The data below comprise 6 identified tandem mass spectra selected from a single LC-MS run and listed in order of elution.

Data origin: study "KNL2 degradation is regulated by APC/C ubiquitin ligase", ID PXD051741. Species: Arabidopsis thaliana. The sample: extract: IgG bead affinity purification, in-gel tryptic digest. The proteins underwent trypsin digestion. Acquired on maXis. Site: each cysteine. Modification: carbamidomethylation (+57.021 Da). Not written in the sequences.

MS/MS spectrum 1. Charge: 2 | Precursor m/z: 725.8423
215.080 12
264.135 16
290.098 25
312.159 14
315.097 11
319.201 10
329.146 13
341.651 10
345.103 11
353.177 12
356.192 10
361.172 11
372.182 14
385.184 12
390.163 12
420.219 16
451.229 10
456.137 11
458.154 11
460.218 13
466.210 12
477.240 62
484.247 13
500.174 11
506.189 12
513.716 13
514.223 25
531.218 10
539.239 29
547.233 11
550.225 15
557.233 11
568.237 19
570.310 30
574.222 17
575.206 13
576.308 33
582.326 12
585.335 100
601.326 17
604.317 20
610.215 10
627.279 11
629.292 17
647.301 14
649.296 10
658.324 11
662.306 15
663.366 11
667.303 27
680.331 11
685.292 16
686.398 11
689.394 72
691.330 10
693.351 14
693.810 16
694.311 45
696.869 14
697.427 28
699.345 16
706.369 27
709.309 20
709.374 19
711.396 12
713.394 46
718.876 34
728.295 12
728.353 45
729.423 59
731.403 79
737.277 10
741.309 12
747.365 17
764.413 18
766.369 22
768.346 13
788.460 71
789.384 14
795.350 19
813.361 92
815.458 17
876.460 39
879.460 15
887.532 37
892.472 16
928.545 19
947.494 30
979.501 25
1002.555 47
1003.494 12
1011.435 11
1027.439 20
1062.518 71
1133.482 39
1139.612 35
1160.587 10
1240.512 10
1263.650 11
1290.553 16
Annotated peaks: {"y_5": 585.335, "y_9": 1062.518, "y_6": 713.394, "y_7": 876.460, "y_8": 947.494, "b_3": 290.098}
Proposed peptides:
1. SSDVDAYQPALER (prob. 0.90)
Calculated monoisotopic mass: 1449.6736 Da
Share of listed intensity explained: 14%
Backbone bonds with an ion: 6 of 12
Probably co-isolated: AIGGGLSSVGGGSSTIK [z=2] - b_5 356.192, y_8 706.369, y_10 892.472, y_11 979.501, y_15 1263.650

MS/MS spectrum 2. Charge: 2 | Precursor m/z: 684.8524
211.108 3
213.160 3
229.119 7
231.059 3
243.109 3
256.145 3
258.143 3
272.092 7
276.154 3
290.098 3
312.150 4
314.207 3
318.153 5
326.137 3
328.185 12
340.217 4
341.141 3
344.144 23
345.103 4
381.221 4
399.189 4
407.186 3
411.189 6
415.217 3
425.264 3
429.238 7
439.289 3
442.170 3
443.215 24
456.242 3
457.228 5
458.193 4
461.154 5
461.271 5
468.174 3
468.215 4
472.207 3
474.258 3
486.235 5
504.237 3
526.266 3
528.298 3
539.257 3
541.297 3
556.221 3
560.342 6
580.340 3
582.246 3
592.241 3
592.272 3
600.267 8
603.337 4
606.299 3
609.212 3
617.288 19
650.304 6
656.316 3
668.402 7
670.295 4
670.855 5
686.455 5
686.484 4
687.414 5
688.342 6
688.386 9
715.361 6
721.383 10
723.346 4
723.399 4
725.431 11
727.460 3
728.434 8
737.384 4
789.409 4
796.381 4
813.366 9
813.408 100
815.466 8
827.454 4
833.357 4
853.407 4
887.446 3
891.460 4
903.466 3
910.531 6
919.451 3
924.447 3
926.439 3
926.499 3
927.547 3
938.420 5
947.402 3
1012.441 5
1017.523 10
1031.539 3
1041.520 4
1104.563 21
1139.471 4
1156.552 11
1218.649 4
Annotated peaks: {"y_7": 813.408, "b_4": 443.215, "int. IDD": 344.144, "y_5": 617.288, "b_3": 328.185, "y_10": 1156.552, "y_5-NH3": 600.267, "int. IDDI": 457.228, "y_9": 1041.520, "y_7-NH3": 796.381, "a_4": 415.217, "y_8": 926.499, "b_2": 213.160}
Proposed peptides:
1. VIDDIPVPSEER (prob. 0.90)
Calculated monoisotopic mass: 1367.6933 Da
Share of listed intensity explained: 36%
Backbone bonds with an ion: 5 of 11

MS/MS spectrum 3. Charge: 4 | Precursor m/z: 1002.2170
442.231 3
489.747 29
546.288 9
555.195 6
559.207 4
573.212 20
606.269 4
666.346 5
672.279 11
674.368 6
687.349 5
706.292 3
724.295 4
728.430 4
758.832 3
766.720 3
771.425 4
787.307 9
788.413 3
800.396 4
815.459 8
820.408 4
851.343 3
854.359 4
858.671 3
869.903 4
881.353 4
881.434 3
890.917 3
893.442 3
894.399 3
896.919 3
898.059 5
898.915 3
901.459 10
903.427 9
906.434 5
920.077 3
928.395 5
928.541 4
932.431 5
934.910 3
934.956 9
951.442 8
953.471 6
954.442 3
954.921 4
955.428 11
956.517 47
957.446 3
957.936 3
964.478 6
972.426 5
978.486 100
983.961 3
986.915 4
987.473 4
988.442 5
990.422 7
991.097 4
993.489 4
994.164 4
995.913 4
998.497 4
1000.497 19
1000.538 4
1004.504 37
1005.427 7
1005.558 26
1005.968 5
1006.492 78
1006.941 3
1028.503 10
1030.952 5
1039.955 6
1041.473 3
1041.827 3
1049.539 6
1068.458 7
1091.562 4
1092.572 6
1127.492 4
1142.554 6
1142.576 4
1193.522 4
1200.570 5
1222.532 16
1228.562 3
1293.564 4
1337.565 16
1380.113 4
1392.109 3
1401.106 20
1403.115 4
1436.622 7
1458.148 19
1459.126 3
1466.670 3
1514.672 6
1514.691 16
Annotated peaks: {"y_9": 978.486, "y_9^2+": 489.747, "b_27^2+": 1458.148, "b_25^2+": 1337.565, "b_28^2+": 1514.691, "b_9": 1028.503, "y_10^2+": 546.288, "b_20^2+": 1068.458, "b_18^2+": 990.422, "y_18^2+": 964.478, "y_22^2+": 1142.554, "y_20^2+": 1049.539, "b_19^2+": 1039.955, "b_19-H2O^2+": 1030.952, "y_6": 666.346, "b_27^3+": 972.426, "y_10": 1091.562, "b_7": 800.396, "b_17^2+": 954.921, "y_8": 881.434}
Proposed peptides:
1. FIHVSTDEVYGETDEDAAVGNHEASQLLPTNPYSATK (prob. 0.90)
Calculated monoisotopic mass: 4004.8552 Da
Share of listed intensity explained: 31%
Backbone bonds with an ion: 12 of 36

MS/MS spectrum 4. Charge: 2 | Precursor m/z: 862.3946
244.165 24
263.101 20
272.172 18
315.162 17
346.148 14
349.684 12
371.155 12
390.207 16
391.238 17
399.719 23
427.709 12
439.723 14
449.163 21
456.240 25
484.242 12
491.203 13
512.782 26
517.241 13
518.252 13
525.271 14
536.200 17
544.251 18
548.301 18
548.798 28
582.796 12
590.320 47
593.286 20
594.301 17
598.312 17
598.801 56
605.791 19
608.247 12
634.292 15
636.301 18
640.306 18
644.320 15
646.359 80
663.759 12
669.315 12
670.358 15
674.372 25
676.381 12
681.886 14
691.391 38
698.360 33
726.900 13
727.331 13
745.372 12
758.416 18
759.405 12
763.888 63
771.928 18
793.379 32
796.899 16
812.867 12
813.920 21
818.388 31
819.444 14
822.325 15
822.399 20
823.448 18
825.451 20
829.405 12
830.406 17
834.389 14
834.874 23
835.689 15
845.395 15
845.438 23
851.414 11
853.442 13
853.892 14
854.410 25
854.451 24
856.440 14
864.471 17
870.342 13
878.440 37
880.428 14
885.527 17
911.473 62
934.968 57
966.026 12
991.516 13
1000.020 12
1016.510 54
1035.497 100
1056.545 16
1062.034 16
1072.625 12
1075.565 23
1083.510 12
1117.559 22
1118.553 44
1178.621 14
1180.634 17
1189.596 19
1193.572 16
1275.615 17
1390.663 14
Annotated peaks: {"y_8": 1016.510, "y_2": 244.165, "y_9": 1117.559, "b_4": 449.163, "y_5": 593.286, "b_2": 263.101, "b_5": 536.200, "y_11": 1275.615, "y_3": 391.238, "precursor-NH3^2+": 853.892, "y_12": 1390.663, "y_7": 853.442}
Proposed peptides:
1. FDADSATYFLDSFPK (prob. 0.90)
Calculated monoisotopic mass: 1722.7777 Da
Share of listed intensity explained: 12%
Backbone bonds with an ion: 10 of 14

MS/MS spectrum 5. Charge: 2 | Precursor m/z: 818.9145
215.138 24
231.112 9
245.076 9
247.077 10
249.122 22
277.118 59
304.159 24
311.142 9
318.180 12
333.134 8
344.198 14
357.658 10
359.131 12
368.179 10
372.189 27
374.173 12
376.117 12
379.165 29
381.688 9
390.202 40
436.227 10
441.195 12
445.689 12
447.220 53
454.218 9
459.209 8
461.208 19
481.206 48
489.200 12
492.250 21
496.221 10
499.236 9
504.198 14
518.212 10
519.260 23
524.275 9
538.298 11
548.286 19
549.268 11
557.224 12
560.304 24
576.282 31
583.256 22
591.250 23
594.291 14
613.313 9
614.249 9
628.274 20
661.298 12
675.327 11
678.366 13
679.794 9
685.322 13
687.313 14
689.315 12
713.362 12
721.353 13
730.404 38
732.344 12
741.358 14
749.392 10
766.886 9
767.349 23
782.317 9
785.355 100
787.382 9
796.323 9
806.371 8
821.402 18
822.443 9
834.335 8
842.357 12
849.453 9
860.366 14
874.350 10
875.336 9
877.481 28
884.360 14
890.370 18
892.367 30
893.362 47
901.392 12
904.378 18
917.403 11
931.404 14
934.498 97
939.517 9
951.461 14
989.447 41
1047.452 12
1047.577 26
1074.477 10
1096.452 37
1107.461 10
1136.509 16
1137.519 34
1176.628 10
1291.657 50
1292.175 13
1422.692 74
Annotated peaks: {"y_9": 934.498, "y_13": 1422.692, "y_4": 447.220, "y_12": 1291.657, "y_3": 390.202, "y_7": 730.404, "y_8": 877.481, "y_3-H2O": 372.189, "y_10": 1047.577, "b_2": 215.138, "y_5": 560.304, "b_4": 461.208, "b_6-H2O": 685.322, "a_3": 318.180, "int. IMDE": 489.200, "int. MDE": 376.117, "y_11": 1176.628}
Proposed peptides:
1. TIMDELGFGIIGENK (prob. 0.99)
Calculated monoisotopic mass: 1635.8178 Da
Share of listed intensity explained: 29%
Backbone bonds with an ion: 10 of 14

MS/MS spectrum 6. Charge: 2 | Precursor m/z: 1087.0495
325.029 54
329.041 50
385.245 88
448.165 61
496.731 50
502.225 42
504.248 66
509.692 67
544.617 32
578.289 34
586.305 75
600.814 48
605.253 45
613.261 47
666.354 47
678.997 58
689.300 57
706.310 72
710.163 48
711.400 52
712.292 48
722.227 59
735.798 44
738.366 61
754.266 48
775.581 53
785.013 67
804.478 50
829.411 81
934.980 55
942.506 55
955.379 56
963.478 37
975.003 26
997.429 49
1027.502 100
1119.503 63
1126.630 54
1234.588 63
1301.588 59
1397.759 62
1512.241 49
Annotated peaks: {"y_6": 829.411, "b_7": 706.310, "y_7": 942.506, "y_9": 1126.630, "y_5": 666.354, "b_6": 605.253}
Proposed peptides:
1. (ac)-ATATM(ox)ATAAGAAALLYYTLNR (prob. 0.90)
Calculated monoisotopic mass: 2172.0885 Da
Share of listed intensity explained: 15%
Backbone bonds with an ion: 6 of 20